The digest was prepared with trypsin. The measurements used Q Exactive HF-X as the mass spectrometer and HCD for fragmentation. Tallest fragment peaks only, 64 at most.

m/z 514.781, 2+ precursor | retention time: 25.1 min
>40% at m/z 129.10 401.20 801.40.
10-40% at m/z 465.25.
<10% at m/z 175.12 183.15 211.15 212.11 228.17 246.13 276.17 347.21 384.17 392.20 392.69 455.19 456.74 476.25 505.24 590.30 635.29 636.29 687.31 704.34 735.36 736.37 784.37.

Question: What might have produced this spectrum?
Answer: VKPNNEATR, near certain

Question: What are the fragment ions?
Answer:
| m/z | ion |
|---|---|
| 175.12 | y1 |
| 211.15 | b2-NH3 |
| 212.11 | internal PN |
| 228.17 | b2 |
| 276.17 | y2 |
| 347.21 | y3 |
| 392.20 | y7-H2O++ |
| 392.69 | y7-NH3++ |
| 401.20 | y7++ |
| 455.19 | internal PNNE |
| 456.74 | y8-NH3++ |
| 465.25 | y8++ |
| 476.25 | y4 |
| 590.30 | y5 |
| 687.31 | y6-NH3 |
| 704.34 | y6 |
| 736.37 | b7-NH3 |
| 784.37 | y7-NH3 |
| 801.40 | y7 |

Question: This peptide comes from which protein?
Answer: Large ribosomal subunit protein uL30 (rpmD, A0AB35G0S4, Leuconostoc gelidum), residues 36 to 44.

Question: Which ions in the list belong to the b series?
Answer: b2.

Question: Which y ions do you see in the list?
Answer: y1, y2, y3, y4, y5, y6, y7 and y8.

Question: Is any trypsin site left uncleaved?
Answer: Zero.